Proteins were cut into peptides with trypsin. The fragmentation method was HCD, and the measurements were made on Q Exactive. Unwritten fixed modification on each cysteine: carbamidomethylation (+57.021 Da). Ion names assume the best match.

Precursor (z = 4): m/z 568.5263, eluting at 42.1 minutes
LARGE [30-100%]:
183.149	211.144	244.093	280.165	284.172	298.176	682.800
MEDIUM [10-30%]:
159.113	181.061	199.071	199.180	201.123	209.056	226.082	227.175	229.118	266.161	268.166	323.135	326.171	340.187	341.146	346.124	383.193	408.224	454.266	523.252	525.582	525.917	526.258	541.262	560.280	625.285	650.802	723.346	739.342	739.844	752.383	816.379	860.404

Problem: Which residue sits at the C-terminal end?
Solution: The residue is lysine (K).

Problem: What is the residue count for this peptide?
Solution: It has 19 residues.

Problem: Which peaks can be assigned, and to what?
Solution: 284.172 y(2) +HK | 560.280 y(4) +FE | 723.346 y(5) +Y | 860.404 y(6) +H | 625.285 y(9)²⁺ +LQ(+0.98)M(+15.99) | 682.800 y(10)²⁺ +D | 739.342 y(11)²⁺ +L | 525.582 y(12)³⁺ +P | 816.379 y(13)²⁺ +G | 244.093 b(2) +EN | 341.146 b(3) +P | 541.262 b(5) +IS | 266.161 y(2)-H2O | 650.802 y(10)-CH4SO²⁺ | 226.082 b(2)-H2O | 323.135 b(3)-H2O | 523.252 b(5)-H2O | 268.166 internal-GPL | 280.165 internal-PIS-H2O | 298.176 internal-PIS | 326.171 internal-PLD | 383.193 internal-GPLD | 454.266 internal-PISVG | 525.917 y(12)³⁺ isotope | 739.844 y(11)²⁺ isotope

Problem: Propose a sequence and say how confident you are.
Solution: ENPISVGPLDLQ(+0.98)M(+15.99)HYFEHK (95%)

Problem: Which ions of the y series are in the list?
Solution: y2, y4, y5, y6, y9, y10, y11, y12 and y13.

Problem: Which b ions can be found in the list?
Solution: b2, b3 and b5.